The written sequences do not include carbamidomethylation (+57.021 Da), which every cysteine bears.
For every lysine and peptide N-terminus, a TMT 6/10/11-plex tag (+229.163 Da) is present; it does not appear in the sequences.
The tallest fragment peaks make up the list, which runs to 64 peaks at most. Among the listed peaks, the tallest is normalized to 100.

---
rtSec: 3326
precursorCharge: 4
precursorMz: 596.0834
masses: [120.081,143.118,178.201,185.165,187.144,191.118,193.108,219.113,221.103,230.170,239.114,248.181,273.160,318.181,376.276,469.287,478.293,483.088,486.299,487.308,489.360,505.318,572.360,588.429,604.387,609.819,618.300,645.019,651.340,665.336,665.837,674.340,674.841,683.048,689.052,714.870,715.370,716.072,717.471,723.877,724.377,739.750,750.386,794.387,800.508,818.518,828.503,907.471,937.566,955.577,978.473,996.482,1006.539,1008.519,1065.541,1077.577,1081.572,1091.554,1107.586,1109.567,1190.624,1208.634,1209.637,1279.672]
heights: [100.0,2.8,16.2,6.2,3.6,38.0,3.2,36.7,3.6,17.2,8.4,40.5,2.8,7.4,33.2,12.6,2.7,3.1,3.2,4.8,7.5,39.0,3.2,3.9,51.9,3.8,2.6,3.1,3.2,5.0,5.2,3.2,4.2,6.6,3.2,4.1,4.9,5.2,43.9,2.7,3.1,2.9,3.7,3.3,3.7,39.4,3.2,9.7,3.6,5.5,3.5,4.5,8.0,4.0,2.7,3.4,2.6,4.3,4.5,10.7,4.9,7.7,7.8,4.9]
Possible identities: {"FAVLQTYGDTTHTLVEK": 0.90}
Mods: only the fixed ones
Precursor error: +0.0 ppm
Bonds covered: 6 of 16
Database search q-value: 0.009
Observed mass: 2380.304 Da
Residues whose order the peaks leave open: F1-T11
Marked peaks:
y1	376.28
y2	505.32
y3	604.39
y4	717.47
y5	818.52
y6	955.58
y6^2+	478.29
y2-H2O	487.31
y5-H2O	800.51
y6-H2O	937.57
y6-H2O^2+	469.29
internal TH-H2O	221.10
internal TH	239.11
immonium F	120.08
whole tag	230.17

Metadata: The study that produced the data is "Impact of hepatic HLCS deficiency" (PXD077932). This sample is of Mus musculus origin. Sample conditions: run type: fraction series; material: liver; genotype: Hlcs floxed; time: 24 h fasted; tmt mix: eGFP-injected control and iCre-injected Hlcs liver knockout; fraction: 11. Proteins were subjected to digestion with trypsin. Fragmentation was carried out by HCD, with Orbitrap Fusion Lumos as the instrument.